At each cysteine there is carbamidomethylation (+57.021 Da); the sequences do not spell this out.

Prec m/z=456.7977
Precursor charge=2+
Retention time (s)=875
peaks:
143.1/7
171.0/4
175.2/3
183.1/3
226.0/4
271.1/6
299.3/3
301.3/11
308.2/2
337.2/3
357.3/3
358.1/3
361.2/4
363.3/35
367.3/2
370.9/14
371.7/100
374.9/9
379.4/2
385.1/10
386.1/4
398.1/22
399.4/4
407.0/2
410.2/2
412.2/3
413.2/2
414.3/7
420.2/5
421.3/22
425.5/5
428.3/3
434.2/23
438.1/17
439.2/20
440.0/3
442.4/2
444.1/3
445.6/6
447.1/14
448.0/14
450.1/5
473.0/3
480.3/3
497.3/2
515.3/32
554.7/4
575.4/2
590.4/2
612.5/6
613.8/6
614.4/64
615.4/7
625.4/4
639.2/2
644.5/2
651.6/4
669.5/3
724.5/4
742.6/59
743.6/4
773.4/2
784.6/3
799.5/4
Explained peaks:
301.3	y3 +GPK
414.3	y4 +L
515.3	y5 +T
614.4	y6 +V
742.6	y7 +K
371.7	y7++
421.3	y8++ +V
299.3	b3 +AVK
612.5	b6 +VTL
669.5	b7 +G
724.5	y7-H2O
374.9	b8-H2O++
143.1	a2
615.4	y6 isotope
743.6	y7 isotope
Leading candidate: AVKVTLGPK
Assignment confidence: 0.99
Lower-ranked matches: none
Modifications: none | Formula: C42H77N11O11 | Calculated mass: 911.5804 Da | Error: +0.5 ppm | Matched intensity: 53% | Backbone bonds with an ion: 7 of 8 | Residues whose order the peaks leave open: P8-K9

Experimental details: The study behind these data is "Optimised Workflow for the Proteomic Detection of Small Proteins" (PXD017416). The biological material was derived from Bacillus subtilis subsp. subtilis str. 168. Sample details: strain: 168 trp+; material: cells (intracellular proteins); extract: Arg-C digest; method: LTQ Orbitrap Elite, CID. Tandem mass spectra were obtained by CID. Fragment masses are of low resolution, good to about 0.5 m/z.